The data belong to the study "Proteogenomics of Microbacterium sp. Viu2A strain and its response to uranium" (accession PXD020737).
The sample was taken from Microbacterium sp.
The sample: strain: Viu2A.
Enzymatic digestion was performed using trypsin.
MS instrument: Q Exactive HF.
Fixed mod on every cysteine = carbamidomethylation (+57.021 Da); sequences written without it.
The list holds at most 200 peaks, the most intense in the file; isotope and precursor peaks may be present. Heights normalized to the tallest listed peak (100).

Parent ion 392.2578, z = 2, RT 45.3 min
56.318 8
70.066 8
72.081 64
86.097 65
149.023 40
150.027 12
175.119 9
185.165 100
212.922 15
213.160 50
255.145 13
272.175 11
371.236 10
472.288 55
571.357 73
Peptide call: VIVTVPR (0.50) / VLVTVPR (0.50)
Fragment matches (first sequence):
175.12	y1
371.24	y3
472.29	y4
571.36	y5
213.16	b2
255.15	y2-NH3
185.17	a2
70.07	immonium P
72.08	immonium V
86.10	immonium L/I